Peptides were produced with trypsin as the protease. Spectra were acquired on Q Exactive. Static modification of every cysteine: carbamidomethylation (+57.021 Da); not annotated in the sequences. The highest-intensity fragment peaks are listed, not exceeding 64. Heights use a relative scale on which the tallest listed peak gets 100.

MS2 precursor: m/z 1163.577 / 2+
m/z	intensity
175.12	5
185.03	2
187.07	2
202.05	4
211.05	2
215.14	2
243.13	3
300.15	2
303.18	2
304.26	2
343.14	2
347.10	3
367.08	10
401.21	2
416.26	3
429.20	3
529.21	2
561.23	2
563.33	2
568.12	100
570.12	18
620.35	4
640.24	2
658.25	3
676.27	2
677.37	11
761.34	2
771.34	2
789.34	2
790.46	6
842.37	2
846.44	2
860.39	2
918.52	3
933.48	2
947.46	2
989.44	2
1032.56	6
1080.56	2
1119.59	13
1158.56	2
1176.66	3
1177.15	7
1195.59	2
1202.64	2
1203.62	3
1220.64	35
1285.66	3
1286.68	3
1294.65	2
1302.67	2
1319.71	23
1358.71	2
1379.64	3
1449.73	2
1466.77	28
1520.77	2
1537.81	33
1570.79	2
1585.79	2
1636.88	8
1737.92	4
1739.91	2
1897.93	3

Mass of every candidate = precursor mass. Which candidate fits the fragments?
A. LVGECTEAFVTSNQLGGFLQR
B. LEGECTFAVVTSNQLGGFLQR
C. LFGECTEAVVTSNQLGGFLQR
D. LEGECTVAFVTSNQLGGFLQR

D fits best. The matched b and y ions number 16 for A, 18 for B, 12 for C and 22 for D.

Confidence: 99%
Ion assignments: y1 (175.12) | y2 (303.18) | y3 (416.26) | y4 (563.33) | y5 (620.35) | y6 (677.37) | y7 (790.46) | y8 (918.52) | y9 (1032.56) | y10 (1119.59) | y11 (1220.64) | y12 (1319.71) | y13 (1466.77) | y14 (1537.81) | y15 (1636.88) | y16 (1737.92) | y17 (1897.93) | b2 (243.13) | b3 (300.15) | b4 (429.20) | b7 (789.34) | b8 (860.39) | y11-H2O (1202.64) | y11-NH3 (1203.62) | y12-NH3 (1302.67) | y13-NH3 (1449.73) | y14-NH3 (1520.77) | b7-H2O (771.34) | b8-H2O (842.37) | b9-H2O (989.44) | a2 (215.14) | EG internal (187.07) | GEC internal (347.10)